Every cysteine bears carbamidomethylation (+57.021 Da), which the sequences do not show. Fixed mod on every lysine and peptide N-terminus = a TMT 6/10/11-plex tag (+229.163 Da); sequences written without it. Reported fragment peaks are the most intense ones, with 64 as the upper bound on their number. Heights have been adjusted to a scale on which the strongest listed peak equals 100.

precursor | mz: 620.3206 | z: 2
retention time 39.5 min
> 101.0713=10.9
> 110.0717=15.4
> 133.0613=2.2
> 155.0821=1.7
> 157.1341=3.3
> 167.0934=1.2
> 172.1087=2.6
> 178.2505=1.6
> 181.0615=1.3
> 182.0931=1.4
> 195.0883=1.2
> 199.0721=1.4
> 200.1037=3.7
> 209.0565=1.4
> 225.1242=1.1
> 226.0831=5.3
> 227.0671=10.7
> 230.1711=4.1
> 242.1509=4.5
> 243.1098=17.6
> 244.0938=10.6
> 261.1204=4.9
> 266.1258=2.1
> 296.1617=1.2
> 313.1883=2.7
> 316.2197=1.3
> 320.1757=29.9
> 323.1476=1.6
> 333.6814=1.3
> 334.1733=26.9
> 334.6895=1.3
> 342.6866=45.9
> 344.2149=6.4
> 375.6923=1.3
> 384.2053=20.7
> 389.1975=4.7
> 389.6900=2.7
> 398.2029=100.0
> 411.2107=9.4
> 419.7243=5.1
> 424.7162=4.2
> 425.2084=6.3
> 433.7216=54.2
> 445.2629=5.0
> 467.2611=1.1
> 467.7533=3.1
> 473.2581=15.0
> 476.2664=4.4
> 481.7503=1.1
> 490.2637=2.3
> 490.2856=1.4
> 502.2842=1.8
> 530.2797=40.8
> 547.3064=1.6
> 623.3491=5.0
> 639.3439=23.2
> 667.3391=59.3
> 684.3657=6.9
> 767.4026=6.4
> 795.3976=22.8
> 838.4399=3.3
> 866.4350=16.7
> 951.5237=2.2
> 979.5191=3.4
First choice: NEGHQAIQN 99%
Modified residues: only the fixed ones | Elemental formula: C48[13C]4H83N16[15N]O18 | Calculated monoisotopic mass: 1238.6207 Da | Error: +4.8 ppm | Intensity explained: 75% | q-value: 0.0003 | From protein: Rubrerythrin (Dhaf_0382, B8G1S6) | Protein positions: 35-43 | Protein's organism: Desulfitobacterium hafniense | Measured neutral mass: 1238.627 Da | Termini: one end was not made by the enzyme | Order not fixed by the main ion series: none
Labelled peaks:
- b5²⁺, 398.2029
- b4, 667.3391
- b6²⁺, 433.7216
- b3, 530.2797
- b4²⁺, 334.1733
- a4, 639.3439
- b5, 795.3976
- y2-H2O, 243.1098
- b6, 866.4350
- immonium H, 110.0717
- b2, 473.2581
- immonium Q, 101.0713
- y2-NH3, 244.0938
- a5, 767.4026
- b1, 344.2149
- b6-NH3²⁺, 425.2084
- a2, 445.2629
- y2, 261.1204
- b5-H2O²⁺, 389.1975
- int. IQ, 242.1509
- b6-H2O²⁺, 424.7162
- tag ion, 230.1711
- int. QA, 200.1037
- b7, 979.5191
- a6, 838.4399
- b5-NH3²⁺, 389.6900
- int. QAI, 313.1883
- int. QA-CO, 172.1087
- b7²⁺, 490.2637
- a7, 951.5237
- y1, 133.0613
- int. HQ, 266.1258
- a3, 502.2842
- int. GHQ, 323.1476
- a1, 316.2197
- int. GH, 195.0883
- int. GH-CO, 167.0934
- b7-NH3²⁺, 481.7503

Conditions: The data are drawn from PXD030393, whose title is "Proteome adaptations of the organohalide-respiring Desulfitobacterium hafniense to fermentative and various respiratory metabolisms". The biological material was derived from Desulfitobacterium hafniense DCB-2. Sample conditions: strain: DCB-2; material: cells; extract: OFF-Gel peptide fraction; fraction: 04. Proteins were digested with trypsin. Acquisition details: instrument Orbitrap Fusion Lumos, fragmentation HCD.